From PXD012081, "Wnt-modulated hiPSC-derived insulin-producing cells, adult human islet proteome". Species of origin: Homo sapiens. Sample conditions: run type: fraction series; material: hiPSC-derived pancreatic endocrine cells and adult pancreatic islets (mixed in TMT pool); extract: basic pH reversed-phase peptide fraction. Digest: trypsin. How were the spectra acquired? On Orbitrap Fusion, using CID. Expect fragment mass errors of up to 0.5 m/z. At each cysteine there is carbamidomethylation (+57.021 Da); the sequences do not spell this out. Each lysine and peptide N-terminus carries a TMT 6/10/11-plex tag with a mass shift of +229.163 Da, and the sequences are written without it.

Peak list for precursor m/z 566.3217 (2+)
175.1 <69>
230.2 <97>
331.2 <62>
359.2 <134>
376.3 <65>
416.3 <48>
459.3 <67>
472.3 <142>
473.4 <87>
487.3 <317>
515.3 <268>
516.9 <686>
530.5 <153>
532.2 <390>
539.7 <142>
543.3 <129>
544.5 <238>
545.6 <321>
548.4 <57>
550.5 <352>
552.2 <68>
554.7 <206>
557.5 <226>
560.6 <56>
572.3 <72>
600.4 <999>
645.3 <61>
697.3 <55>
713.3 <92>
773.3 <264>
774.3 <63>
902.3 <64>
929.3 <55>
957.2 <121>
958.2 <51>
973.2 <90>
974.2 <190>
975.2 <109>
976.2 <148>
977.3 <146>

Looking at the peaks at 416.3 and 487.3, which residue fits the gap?
The gap equals 71.0 and corresponds to alanine (A), which has a residue mass of 71.0.

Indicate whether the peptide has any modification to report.
The answer is no.

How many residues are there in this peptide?
Its length is 8 residues.

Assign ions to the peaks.
175.1 -> y1 +R, 532.2 -> y4 +PPY, 645.3 -> y5 +L, 773.3 -> y7 +GA, 359.2 -> b1 +E, 416.3 -> b2 +G, 487.3 -> b3 +A, 600.4 -> b4 +L, 697.3 -> b5 +P, 515.3 -> y4-NH3, 331.2 -> a1, 459.3 -> a3, 572.3 -> a4, 929.3 -> a7, 557.5 -> prec-H2O++, 774.3 -> y7 iso1

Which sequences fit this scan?
1. EGALPPYR (confidence 0.98)

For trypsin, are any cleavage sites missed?
Zero missed sites.

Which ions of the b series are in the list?
b1, b2, b3, b4 and b5.